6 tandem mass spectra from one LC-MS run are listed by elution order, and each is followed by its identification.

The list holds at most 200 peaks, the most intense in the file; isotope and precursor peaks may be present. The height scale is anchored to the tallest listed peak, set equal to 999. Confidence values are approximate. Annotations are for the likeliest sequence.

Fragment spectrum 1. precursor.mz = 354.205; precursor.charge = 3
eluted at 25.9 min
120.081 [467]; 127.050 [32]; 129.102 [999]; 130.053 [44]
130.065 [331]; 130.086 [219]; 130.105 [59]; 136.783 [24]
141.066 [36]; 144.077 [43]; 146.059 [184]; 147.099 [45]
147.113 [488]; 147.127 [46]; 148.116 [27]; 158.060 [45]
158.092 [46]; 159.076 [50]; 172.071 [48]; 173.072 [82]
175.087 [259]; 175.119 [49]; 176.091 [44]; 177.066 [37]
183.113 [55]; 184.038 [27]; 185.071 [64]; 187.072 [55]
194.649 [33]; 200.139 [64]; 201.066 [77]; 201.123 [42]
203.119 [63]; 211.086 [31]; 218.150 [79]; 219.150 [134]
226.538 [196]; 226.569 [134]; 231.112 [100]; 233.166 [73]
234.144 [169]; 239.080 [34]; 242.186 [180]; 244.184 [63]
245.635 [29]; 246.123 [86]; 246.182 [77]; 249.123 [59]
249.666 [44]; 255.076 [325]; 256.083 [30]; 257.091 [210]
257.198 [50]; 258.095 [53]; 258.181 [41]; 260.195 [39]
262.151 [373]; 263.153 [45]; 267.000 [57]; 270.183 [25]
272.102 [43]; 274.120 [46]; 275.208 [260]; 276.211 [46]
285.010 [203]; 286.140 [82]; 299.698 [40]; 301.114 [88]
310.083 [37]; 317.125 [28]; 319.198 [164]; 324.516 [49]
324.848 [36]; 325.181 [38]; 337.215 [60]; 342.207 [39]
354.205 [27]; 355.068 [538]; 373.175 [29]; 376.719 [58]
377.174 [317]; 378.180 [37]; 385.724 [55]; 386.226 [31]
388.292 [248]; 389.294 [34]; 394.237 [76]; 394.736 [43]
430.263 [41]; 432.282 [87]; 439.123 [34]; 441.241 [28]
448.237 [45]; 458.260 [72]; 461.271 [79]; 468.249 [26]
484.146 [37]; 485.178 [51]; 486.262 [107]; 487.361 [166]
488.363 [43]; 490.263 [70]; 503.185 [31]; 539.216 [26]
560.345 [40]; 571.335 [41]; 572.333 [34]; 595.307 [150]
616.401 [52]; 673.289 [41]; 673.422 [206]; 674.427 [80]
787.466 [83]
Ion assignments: y1-NH3 at 158.092; y1 at 175.119; b2 at 242.186; y4(2+) at 245.635; y2 at 262.151; y2 iso1 at 263.153; parent(3+) at 354.205; y3 at 377.174; y3 iso1 at 378.180; a4 at 430.263; b4 at 458.260; y4 at 490.263
Suggested sequence: LKESLIDSR
How sure: 0.90
Lower-ranked matches: none
Protein: NADH:ubiquinone oxidoreductase 24 kD subunit (Ferpe_0856, H9UBS7); Protein's organism: Fervidobacterium pennivorans; Order not fixed by the main ion series: L1-K2, E3-S4

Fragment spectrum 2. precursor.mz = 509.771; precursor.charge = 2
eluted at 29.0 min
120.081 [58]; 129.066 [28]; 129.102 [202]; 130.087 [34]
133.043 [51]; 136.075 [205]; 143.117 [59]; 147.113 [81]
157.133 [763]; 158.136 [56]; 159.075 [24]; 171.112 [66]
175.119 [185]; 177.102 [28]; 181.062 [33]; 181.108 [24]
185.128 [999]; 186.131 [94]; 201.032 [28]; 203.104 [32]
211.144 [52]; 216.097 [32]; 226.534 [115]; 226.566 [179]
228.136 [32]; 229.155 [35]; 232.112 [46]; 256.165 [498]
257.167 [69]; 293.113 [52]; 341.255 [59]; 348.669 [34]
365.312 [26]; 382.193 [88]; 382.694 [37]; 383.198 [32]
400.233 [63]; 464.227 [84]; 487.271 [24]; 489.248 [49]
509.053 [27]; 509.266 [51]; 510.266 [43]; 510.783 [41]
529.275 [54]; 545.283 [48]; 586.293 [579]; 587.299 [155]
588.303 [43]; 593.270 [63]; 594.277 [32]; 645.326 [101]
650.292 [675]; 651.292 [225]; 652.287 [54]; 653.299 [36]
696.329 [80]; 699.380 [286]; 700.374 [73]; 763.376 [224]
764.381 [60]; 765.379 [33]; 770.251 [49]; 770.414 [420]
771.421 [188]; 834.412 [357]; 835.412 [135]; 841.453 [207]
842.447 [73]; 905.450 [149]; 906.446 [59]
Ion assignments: LG-CO internal at 143.117; a2 at 157.133; a2 iso1 at 158.136; LG internal at 171.112; y1 at 175.119; b2 at 185.128; b2 iso1 at 186.131; b3 at 256.165; b3 iso1 at 257.167; y7(2+) at 382.193; y7(2+) iso1 at 382.694; y7(2+) iso2 at 383.198; y4 at 464.227; y5-CH4SO at 529.275; y6-CH4SO at 586.293; y6-CH4SO iso1 at 587.299; y6-CH4SO iso2 at 588.303; y5 at 593.270; y5 iso1 at 594.277; y6 at 650.292; y6 iso1 at 651.292; y7-CH4SO at 699.380; y7 at 763.376; y7 iso1 at 764.381; y7 iso2 at 765.379; y8-CH4SO at 770.414; y8-CH4SO iso1 at 771.421; y8 at 834.412; y8 iso1 at 835.412; y9-CH4SO at 841.453; y9 at 905.450; y9 iso1 at 906.446
Suggested sequence: LAALGEM(ox)AAR
How sure: 0.99
Lower-ranked matches: none
Protein: histidine kinase (Ferpe_1515, H9UDJ0); Protein's organism: Fervidobacterium pennivorans; Order not fixed by the main ion series: M7-A9

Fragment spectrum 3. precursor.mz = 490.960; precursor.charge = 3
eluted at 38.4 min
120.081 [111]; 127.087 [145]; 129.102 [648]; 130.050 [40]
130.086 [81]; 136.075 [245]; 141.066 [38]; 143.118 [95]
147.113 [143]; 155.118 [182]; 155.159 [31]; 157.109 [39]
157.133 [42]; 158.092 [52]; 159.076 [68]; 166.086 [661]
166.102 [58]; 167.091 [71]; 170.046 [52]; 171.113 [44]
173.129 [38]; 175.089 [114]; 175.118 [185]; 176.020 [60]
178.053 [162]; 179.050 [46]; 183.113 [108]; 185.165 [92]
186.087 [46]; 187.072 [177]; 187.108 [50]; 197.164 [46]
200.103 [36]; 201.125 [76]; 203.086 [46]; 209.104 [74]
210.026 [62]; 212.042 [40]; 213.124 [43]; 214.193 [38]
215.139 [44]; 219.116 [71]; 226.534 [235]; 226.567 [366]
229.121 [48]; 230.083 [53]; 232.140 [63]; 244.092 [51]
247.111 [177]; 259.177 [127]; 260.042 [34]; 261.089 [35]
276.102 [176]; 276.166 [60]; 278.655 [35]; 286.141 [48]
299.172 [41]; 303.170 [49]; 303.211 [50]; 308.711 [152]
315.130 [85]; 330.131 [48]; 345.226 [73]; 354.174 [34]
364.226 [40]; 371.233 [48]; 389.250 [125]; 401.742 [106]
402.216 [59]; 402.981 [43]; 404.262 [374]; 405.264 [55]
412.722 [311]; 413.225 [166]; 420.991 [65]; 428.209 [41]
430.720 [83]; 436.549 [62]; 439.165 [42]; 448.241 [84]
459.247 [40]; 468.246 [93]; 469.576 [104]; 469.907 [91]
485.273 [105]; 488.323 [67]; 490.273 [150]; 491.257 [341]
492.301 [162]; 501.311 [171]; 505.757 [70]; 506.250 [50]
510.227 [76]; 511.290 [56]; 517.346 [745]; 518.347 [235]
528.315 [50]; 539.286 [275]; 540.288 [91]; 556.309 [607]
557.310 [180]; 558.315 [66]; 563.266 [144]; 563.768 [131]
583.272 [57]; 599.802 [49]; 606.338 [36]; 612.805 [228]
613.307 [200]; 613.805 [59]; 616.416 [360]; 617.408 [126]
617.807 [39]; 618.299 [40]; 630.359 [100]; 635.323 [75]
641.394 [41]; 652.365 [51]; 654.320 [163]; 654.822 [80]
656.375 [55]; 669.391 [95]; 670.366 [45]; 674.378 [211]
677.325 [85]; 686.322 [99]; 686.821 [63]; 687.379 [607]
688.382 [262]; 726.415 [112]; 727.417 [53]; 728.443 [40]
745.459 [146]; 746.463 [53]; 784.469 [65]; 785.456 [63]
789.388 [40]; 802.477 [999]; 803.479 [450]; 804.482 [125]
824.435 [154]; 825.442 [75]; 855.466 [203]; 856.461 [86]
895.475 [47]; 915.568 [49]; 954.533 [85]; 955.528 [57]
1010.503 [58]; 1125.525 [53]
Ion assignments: y1-H2O at 129.102; y1-NH3 at 130.086; y1 at 147.113; a2 at 214.193; y4(2+) at 259.177; b5(2+) at 278.655; GEV internal at 286.141; NAI internal at 299.172; y2 at 303.211; y5(2+) at 308.711; ENA internal at 315.130; y6-H2O(2+) at 364.226; b3 at 371.233; y7(2+) at 401.742; y3 at 404.262; y3 iso1 at 405.264; b4-NH3 at 468.246; b4 at 485.273; y4 at 517.346; y4 iso1 at 518.347; a5 at 528.315; b5-NH3 at 539.286; b5-NH3 iso1 at 540.288; b5 at 556.309; b5 iso1 at 557.310; b5 iso2 at 558.315; y11-H2O(2+) at 606.338; y5 at 616.416; a6 at 641.394; b6-NH3 at 652.365; b6 at 669.391; b7 at 726.415; b7 iso1 at 727.417; y6 at 745.459; y6 iso1 at 746.463; y7-H2O at 784.469; y7-NH3 at 785.456; y7 at 802.477; y7 iso1 at 803.479; y7 iso2 at 804.482; b8 at 855.466; b8 iso1 at 856.461; y8 at 915.568; b9 at 954.533
Suggested sequence: KIENAIGEVITRK
How sure: 0.99
Lower-ranked matches: none
Protein: CheY-like receiver domain-containing protein (Ferpe_1330, H9UD14); Protein's organism: Fervidobacterium pennivorans; Order not fixed by the main ion series: K1-E3

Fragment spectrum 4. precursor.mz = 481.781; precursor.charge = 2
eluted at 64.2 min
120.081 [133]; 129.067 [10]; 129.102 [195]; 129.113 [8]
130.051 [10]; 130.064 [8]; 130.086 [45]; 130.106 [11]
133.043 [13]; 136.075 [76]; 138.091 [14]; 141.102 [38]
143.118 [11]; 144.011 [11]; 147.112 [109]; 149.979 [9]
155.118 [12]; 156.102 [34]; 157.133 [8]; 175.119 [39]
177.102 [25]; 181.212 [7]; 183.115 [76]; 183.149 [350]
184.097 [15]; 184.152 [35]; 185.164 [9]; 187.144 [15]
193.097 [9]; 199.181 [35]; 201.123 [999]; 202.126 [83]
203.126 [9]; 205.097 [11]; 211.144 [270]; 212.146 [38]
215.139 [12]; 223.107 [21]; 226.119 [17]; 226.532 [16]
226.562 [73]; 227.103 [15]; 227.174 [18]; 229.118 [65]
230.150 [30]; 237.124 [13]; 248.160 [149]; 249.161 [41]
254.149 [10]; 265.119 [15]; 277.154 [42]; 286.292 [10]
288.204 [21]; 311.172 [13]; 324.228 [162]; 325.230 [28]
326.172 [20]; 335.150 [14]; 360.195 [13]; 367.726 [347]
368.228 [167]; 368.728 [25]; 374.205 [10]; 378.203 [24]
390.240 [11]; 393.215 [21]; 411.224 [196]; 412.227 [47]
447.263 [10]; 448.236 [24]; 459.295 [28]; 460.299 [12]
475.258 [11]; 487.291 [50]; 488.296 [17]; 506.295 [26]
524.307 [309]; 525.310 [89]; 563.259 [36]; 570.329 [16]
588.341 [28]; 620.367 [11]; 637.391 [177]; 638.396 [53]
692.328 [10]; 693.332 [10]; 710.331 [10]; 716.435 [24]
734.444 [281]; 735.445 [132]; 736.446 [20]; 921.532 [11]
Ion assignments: y1-H2O at 129.102; y1-NH3 at 130.086; Imm-Y at 136.075; y1 at 147.112; LP-CO internal at 183.149; LP-CO internal iso1 at 184.152; II-CO internal at 199.181; a2 at 201.123; a2 iso1 at 202.126; LP internal at 211.144; LP internal iso1 at 212.146; II internal at 227.174; b2 at 229.118; y2-H2O at 230.150; YT-CO internal at 237.124; y2 at 248.160; IY-CO internal at 249.161; YT internal at 265.119; IY internal at 277.154; LPI internal at 324.228; LPI internal iso1 at 325.230; b3 at 326.172; y6(2+) at 367.726; y6(2+) iso1 at 368.228; y6(2+) iso2 at 368.728; IYT internal at 378.203; IIY internal at 390.240; y3-H2O at 393.215; y3 at 411.224; y3 iso1 at 412.227; PIIY internal at 487.291; PIIY internal iso1 at 488.296; y4-H2O at 506.295; y4 at 524.307; y4 iso1 at 525.310; PIIYT internal at 588.341; y5-NH3 at 620.367; y5 at 637.391; y5 iso1 at 638.396; y6-H2O at 716.435; y6 at 734.444; y6 iso1 at 735.445; y6 iso2 at 736.446
Suggested sequence: DLPIIYTK
How sure: 0.99
Lower-ranked matches: none
Protein: Nicotinamidase-like amidase (Ferpe_0913, H9UBY1); Protein's organism: Fervidobacterium pennivorans; Order not fixed by the main ion series: D1-L2

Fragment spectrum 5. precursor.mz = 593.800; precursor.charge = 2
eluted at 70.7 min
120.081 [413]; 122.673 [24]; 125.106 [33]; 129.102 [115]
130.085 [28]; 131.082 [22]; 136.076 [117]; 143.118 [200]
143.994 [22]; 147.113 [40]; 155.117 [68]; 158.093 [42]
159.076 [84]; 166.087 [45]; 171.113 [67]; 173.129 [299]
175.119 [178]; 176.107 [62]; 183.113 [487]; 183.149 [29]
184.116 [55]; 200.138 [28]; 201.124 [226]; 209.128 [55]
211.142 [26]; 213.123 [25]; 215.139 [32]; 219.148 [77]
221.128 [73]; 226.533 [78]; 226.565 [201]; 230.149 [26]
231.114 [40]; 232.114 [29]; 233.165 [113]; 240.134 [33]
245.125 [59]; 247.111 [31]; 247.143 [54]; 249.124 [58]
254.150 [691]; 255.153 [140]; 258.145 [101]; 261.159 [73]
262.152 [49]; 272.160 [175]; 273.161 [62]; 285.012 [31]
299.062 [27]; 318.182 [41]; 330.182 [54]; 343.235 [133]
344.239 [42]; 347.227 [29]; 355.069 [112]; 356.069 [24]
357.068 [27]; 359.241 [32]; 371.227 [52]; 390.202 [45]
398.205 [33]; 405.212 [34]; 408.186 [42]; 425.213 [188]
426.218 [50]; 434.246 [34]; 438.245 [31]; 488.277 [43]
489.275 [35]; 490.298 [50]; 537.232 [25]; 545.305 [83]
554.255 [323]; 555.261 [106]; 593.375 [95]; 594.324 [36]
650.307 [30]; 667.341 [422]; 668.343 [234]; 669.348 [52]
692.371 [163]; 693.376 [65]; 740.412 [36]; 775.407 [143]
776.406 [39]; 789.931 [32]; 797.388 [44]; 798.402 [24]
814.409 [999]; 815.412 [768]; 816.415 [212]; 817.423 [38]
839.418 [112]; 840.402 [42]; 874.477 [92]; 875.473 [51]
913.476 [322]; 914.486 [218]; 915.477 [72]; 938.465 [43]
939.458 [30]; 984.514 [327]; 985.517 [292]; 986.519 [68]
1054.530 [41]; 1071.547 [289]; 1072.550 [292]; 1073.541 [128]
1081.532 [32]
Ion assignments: Imm-F at 120.081; y1-NH3 at 158.093; y1 at 175.119; a2 at 221.128; b2-H2O at 231.114; b2 at 249.124; b3-H2O at 330.182; y3 at 359.241; y4 at 488.277; y5 at 545.305; y6 at 692.371; y6 iso1 at 693.376; y7-CH4SO at 775.407; y7-CH4SO iso1 at 776.406; y7 at 839.418; y8-CH4SO at 874.477; y8-CH4SO iso1 at 875.473; y8 at 938.465
Suggested sequence: FTVM(ox)FGEIAR
How sure: 0.90
Lower-ranked matches: none
Protein: Serine--tRNA ligase (serS, H9U9M1); Protein's organism: Fervidobacterium pennivorans; Order not fixed by the main ion series: F1-T2, I8-A9
Apparently also in the isolation window: LSAVFLEYSR (2+), giving b2 at 201.124; y2 at 262.152; b3 at 272.160; b4 at 371.227; y3 at 425.213; y4 at 554.255; y5 at 667.341; y6 at 814.409; y7 at 913.476; y8 at 984.514; y9 at 1071.547

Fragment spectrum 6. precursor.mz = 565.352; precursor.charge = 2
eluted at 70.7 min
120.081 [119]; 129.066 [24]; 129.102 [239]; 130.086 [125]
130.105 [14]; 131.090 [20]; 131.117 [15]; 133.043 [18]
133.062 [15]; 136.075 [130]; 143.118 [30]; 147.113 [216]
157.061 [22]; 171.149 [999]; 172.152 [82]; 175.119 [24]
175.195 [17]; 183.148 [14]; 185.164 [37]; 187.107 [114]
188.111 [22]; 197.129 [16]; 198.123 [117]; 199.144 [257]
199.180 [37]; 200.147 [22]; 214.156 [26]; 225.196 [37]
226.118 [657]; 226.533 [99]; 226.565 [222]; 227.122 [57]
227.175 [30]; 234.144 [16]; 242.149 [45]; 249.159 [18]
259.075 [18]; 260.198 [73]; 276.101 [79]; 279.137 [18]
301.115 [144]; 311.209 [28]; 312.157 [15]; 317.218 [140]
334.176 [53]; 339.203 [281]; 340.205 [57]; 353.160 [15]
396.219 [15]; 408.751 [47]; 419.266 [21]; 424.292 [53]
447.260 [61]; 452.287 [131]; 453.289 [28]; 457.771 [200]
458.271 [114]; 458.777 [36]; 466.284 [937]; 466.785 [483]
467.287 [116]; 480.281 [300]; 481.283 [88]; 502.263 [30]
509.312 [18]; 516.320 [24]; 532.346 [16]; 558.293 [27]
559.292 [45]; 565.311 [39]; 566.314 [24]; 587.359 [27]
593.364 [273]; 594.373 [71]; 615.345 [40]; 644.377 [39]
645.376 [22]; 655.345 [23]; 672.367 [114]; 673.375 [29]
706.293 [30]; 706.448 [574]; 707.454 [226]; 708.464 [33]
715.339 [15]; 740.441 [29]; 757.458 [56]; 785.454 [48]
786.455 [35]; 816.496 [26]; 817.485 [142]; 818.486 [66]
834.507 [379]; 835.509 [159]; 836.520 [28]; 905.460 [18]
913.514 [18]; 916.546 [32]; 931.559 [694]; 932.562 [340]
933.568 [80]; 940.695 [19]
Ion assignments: y1-H2O at 129.102; y1-NH3 at 130.086; y1-H2O iso1 at 130.105; y1-NH3 iso1 at 131.090; Imm-Y at 136.075; y1 at 147.113; a2 at 171.149; a2 iso1 at 172.152; VP internal at 197.129; PQ-CO internal at 198.123; b2 at 199.144; II-CO internal at 199.180; b2 iso1 at 200.147; QI-CO internal at 214.156; PQ internal at 226.118; PQ internal iso1 at 227.122; II internal at 227.175; QI internal at 242.149; y2 at 260.198; y3 at 317.218; IYG internal at 334.176; PQI internal at 339.203; PQI internal iso1 at 340.205; IIYG internal at 447.260; PQII internal at 452.287; PQII internal iso1 at 453.289; y8-NH3(2+) at 457.771; y8-NH3(2+) iso1 at 458.271; y8-NH3(2+) iso2 at 458.777; y8(2+) at 466.284; y8(2+) iso1 at 466.785; y8(2+) iso2 at 467.287; y4 at 480.281; y4 iso1 at 481.283; y5 at 593.364; y5 iso1 at 594.373; PQIIY internal at 615.345; PQIIYG internal at 672.367; PQIIYG internal iso1 at 673.375; y6 at 706.448; y6 iso1 at 707.454; y7-NH3 at 817.485; y7-NH3 iso1 at 818.486; y7 at 834.507; y7 iso1 at 835.509; y7 iso2 at 836.520; y8 at 931.559; y8 iso1 at 932.562; y8 iso2 at 933.568
Suggested sequence: VVPQIIYGLK
How sure: 0.99
Lower-ranked matches: none
Protein: Glycine--tRNA ligase beta subunit (glyS, H9UCQ5); Protein's organism: Fervidobacterium pennivorans; Order not fixed by the main ion series: none

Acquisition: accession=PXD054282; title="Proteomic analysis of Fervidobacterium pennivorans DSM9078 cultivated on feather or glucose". The sample originates from Fervidobacterium pennivorans DSM 9078. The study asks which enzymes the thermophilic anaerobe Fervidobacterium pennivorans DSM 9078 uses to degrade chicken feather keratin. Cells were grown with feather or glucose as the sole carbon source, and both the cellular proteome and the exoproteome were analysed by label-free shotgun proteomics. The protein sample was treated with trypsin for digestion. MS used: Orbitrap Exploris 480.